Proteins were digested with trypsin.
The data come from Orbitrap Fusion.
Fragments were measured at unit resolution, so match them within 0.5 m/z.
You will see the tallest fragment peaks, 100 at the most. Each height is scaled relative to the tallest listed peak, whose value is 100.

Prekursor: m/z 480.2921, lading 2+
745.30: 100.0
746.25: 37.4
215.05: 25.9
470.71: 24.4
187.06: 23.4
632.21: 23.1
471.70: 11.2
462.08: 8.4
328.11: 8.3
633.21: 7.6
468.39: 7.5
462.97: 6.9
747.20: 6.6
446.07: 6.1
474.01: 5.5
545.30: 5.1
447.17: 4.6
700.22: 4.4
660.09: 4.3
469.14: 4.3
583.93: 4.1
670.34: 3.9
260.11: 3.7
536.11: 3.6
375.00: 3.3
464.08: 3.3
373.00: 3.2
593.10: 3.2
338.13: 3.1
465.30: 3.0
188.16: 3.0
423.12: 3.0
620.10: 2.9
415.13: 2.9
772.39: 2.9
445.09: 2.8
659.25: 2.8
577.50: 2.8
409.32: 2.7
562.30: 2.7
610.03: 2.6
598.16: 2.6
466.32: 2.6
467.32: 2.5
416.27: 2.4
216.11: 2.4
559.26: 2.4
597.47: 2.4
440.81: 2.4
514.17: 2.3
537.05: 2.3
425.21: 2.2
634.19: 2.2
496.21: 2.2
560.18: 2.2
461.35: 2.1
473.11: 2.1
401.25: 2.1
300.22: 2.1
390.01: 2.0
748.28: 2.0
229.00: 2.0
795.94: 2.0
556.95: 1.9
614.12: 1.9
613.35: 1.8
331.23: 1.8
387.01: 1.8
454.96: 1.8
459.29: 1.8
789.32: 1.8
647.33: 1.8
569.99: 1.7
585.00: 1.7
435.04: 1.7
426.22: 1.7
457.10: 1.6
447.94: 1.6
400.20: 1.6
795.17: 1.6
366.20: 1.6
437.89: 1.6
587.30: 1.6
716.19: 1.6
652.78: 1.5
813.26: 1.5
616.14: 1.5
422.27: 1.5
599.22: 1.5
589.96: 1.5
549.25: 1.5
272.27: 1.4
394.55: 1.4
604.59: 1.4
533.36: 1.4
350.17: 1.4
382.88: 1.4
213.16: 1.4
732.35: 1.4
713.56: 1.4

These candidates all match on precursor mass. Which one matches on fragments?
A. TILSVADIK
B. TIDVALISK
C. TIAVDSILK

Choice A, TILSVADIK.

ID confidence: 99%
Marked peaks: 260.11 y2 | 375.00 y3 | 446.07 y4 | 632.21 y6 | 745.30 y7 | 215.05 b2 | 328.11 b3 | 415.13 b4 | 514.17 b5 | 700.22 b7 | 496.21 b5-H2O | 187.06 a2 | 633.21 y6+i | 746.25 y7+i